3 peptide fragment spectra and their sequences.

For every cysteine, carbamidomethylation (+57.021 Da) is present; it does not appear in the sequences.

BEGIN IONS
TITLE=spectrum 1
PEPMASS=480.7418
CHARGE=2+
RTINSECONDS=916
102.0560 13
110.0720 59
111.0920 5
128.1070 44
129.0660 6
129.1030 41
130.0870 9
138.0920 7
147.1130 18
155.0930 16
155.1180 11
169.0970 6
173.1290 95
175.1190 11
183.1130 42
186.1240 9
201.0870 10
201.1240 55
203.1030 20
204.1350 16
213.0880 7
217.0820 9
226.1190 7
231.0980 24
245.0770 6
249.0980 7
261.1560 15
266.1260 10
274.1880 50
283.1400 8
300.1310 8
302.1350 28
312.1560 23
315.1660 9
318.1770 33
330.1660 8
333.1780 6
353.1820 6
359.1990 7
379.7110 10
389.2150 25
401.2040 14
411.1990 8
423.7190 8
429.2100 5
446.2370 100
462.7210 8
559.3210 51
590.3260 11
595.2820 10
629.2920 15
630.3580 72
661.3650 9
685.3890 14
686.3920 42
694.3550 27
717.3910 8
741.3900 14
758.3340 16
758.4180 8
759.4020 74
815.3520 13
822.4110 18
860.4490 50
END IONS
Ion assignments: y1 +K at 147.11, y2 +G at 204.14, y3 +G at 261.16, y5 +GA at 389.22, y6 +G at 446.24, b2 +TD at 217.08, b3 +L at 330.17, b8 at 629.29, y1-H2O at 129.10, y1-NH3 at 130.09, y2-H2O at 186.12, y4-NH3 at 315.17, y6-NH3 at 429.21, b3-H2O at 312.16
Proposed sequence: TDLGGAGGAGGK, 0.99
Likely interfering peptide: VTEAIGAGNK (2+), giving b2 at 201.12, y3 at 318.18, b4 at 401.20, y6 at 559.32, y7 at 630.36, y8 at 759.40, y9 at 860.45

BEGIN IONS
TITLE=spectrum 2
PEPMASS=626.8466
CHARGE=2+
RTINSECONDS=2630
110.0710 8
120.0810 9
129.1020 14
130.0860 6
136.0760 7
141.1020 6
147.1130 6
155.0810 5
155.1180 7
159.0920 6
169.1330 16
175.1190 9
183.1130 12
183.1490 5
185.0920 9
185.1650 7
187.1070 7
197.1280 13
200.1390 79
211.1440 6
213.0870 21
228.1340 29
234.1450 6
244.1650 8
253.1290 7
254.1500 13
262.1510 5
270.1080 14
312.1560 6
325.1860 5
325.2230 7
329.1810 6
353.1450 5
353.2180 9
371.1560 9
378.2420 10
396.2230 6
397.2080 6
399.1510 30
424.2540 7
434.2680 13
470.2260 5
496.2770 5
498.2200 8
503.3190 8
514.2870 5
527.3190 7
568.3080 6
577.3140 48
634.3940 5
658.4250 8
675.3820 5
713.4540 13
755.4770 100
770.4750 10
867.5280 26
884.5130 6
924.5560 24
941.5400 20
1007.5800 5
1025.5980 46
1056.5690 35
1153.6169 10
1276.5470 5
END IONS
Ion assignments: y1 +R at 175.12, y2 +S at 262.15, y6 at 658.43, y7 +P at 755.48, y7^2 at 378.24, y8 +E at 884.51, y9 +G at 941.54, y10 +D at 1056.57, y11 +P at 1153.62, y11^2 at 577.31, b2 +VP at 197.13, b3 +D at 312.16, b5 +GE at 498.22, y11-H2O^2 at 568.31, a2 at 169.13, a5 at 470.23, internal PDG at 270.11, internal EPGL at 397.21, internal PDGE at 399.15
Proposed sequence: VPDGEPGLLLSR, 0.99

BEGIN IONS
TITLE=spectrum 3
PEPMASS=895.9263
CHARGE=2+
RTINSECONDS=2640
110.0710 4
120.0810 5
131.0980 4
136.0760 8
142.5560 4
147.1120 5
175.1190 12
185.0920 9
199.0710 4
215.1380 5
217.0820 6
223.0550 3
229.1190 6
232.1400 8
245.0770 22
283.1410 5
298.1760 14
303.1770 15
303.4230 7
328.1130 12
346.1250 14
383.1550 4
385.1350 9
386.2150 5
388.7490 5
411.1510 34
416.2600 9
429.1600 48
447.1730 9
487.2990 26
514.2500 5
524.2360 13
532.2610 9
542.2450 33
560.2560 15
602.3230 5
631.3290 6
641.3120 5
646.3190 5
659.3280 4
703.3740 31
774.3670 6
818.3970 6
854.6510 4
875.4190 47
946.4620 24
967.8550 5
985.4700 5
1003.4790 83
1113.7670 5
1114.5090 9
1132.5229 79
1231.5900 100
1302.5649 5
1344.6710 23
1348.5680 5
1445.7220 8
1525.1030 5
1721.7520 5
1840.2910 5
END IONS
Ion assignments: y1 +R at 175.12, y2 +G at 232.14, y3 +A at 303.18, y4 +I at 416.26, y5 +A at 487.30, y6 +D at 602.32, y7 +T at 703.37, y8 +D at 818.40, y9 +G at 875.42, y10 +A at 946.46, y11 +G at 1003.48, y12 +E at 1132.52, y13 +V at 1231.59, y14 +I at 1344.67, y15 +T at 1445.72, b2 +DE at 245.08, b3 +T at 346.13, b4 +T at 447.17, b5 +I at 560.26, b6 +V at 659.33, y11-H2O at 985.47, y12-H2O at 1114.51, b3-H2O at 328.11, b4-H2O at 429.16, b5-H2O at 542.25, b6-H2O at 641.31, a2 at 217.08, a5 at 532.26, a6 at 631.33, internal TI at 215.14, internal VE at 229.12
Proposed sequence: DETTIVEGAGDTDAIAGR, 0.99

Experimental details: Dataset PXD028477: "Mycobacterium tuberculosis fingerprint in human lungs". Species listed for the study: Homo sapiens and Mycobacterium tuberculosis H37Rv. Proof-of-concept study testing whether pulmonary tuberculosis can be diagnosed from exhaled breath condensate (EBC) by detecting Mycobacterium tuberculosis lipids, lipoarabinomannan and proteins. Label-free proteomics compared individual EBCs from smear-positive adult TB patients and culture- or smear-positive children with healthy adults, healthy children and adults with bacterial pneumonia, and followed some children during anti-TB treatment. Digestion enzyme: trypsin. The instrument used was Q Exactive HF-X.